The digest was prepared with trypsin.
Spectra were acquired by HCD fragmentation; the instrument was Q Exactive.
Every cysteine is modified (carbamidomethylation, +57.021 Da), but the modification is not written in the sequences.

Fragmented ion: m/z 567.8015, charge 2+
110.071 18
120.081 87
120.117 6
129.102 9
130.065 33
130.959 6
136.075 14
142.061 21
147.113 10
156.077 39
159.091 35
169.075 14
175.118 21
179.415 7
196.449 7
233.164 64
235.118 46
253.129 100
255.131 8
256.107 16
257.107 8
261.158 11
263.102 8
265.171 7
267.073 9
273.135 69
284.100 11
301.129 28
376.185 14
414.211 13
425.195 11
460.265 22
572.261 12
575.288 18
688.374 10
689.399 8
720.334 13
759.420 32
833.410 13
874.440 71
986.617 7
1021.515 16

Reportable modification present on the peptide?
No.

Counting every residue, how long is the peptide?
Residue count: 9.

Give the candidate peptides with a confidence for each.
LFDAIDVWR
Certainty: high, 99%

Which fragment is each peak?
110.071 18 unknown
120.081 87 imm. F
120.117 6 unknown
129.102 9 unknown
130.065 33 unknown
130.959 6 unknown
136.075 14 unknown
142.061 21 unknown
147.113 10 unknown
156.077 39 unknown
159.091 35 imm. W
169.075 14 unknown
175.118 21 y1
179.415 7 unknown
196.449 7 unknown
233.164 64 a2
235.118 46 unknown
253.129 100 unknown
255.131 8 unknown
256.107 16 unknown
257.107 8 unknown
261.158 11 b2
263.102 8 int FD
265.171 7 unknown
267.073 9 unknown
273.135 69 unknown
284.100 11 unknown
301.129 28 unknown
376.185 14 b3
414.211 13 unknown
425.195 11 unknown
460.265 22 y3
572.261 12 unknown
575.288 18 y4
688.374 10 y5
689.399 8 unknown
720.334 13 unknown
759.420 32 unknown
833.410 13 unknown
874.440 71 y7
986.617 7 unknown
1021.515 16 y8

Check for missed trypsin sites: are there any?
No site was missed.

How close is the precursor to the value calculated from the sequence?
Theoretical m/z = 567.8007, thus error = +1.3 ppm.